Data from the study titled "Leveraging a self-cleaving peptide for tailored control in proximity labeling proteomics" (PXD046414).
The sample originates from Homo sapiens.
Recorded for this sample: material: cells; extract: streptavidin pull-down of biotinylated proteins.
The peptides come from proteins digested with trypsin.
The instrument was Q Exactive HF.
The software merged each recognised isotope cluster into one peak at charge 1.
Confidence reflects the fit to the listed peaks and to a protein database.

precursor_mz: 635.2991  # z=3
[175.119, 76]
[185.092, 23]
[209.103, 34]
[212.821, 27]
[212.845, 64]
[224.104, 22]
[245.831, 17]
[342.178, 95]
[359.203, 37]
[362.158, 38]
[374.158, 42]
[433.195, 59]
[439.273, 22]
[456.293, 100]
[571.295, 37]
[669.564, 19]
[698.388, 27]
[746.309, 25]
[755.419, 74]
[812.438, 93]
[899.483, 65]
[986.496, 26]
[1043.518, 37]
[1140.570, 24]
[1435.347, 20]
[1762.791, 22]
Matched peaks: [(175.119, "y1 +R"), (456.293, "y4 +PLA"), (698.388, "y7 +GGQ"), (755.419, "y8 +G"), (812.438, "y9 +G"), (899.483, "y10 +S"), (986.496, "y11 +S"), (1043.518, "y12 +G"), (1140.570, "y13 +P"), (362.158, "b3 +SHH"), (433.195, "b4 +A"), (439.273, "y4-NH3"), (746.309, "b7-H2O"), (185.092, "internal SP"), (209.103, "internal HA")]
Sequences that fit:
#1 SHHAPM(+15.99)SPGSSGGGGQPLAR - 99%
Modifications: oxidation on M6
Chemical formula: C77H122N28O27S
Calculated mass: 1902.8755 Da
Intensity explained: 64%
Protein match: AT-rich interactive domain-containing protein 1A (ARID1A, O14497)
Location: 357-376
Organism: Homo sapiens
Stretches of unproven order: S1-H3, P5-S7, G14-Q16, P17-A19